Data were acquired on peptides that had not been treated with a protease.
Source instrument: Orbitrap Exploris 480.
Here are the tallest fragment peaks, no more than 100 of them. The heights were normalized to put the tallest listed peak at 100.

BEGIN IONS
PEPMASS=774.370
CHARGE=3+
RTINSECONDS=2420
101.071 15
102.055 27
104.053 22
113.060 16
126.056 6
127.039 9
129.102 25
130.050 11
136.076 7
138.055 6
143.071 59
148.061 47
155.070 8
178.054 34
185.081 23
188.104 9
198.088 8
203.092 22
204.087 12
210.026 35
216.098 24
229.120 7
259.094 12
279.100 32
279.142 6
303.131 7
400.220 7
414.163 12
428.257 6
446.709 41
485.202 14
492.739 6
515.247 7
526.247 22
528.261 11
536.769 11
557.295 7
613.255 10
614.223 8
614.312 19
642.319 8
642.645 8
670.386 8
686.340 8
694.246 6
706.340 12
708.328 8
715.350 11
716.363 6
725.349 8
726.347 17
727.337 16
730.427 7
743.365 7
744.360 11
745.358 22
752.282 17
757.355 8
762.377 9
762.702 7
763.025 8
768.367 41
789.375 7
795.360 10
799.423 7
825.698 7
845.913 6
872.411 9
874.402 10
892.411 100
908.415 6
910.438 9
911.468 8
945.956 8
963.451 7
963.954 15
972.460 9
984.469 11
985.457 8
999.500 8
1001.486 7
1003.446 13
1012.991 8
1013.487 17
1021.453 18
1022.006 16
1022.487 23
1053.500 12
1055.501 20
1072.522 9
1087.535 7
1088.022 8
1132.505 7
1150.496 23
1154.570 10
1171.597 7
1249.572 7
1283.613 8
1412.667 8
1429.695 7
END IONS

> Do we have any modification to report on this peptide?
No.

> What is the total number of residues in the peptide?
Number of residues: 21.

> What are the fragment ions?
[(148.061, "y1"), (279.100, "y2"), (708.328, "y6"), (795.360, "y7"), (892.411, "y8"), (446.709, "y8²⁺"), (1021.453, "y9"), (1150.496, "y10"), (1249.572, "y11"), (789.375, "y14²⁺"), (845.913, "y15²⁺"), (910.438, "y16²⁺"), (945.956, "y17²⁺"), (1053.500, "y19²⁺"), (216.098, "b2"), (303.131, "b3"), (744.360, "b7"), (1001.486, "b9"), (1072.522, "b10"), (536.769, "b10²⁺"), (1171.597, "b11"), (1429.695, "b13"), (715.350, "b13²⁺"), (972.460, "b18²⁺"), (1022.006, "b19²⁺"), (1087.535, "b20²⁺"), (130.050, "y1-H2O"), (874.402, "y8-H2O"), (1003.446, "y9-H2O"), (1132.505, "y10-H2O"), (1088.022, "y20-H2O²⁺"), (198.088, "b2-H2O"), (414.163, "b4-NH3"), (485.202, "b5-NH3"), (613.255, "b6-H2O"), (726.347, "b7-H2O"), (727.337, "b7-NH3"), (984.469, "b9-NH3"), (492.739, "b9-NH3²⁺"), (1055.501, "b10-NH3"), (528.261, "b10-NH3²⁺"), (1154.570, "b11-NH3"), (1283.613, "b12-NH3"), (642.319, "b12-NH3²⁺"), (1412.667, "b13-NH3"), (706.340, "b13-H2O²⁺"), (963.451, "b18-H2O²⁺"), (963.954, "b18-NH3²⁺"), (1012.991, "b19-H2O²⁺"), (1013.487, "b19-NH3²⁺"), (101.071, "a1"), (188.104, "a2"), (716.363, "a7"), (768.367, "parent-H2O³⁺"), (229.120, "internal VE"), (259.094, "internal EE"), (400.220, "internal PSSK"), (515.247, "internal PSSKD"), (614.312, "internal PSSKDV"), (102.055, "imm E"), (104.053, "imm M")]

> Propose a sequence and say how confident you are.
QSSQAELKEAVEEPSSKDVME
How sure: 99%

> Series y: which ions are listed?
y1, y2, y6, y7, y8, y9, y10, y11, y14, y15, y16, y17 and y19.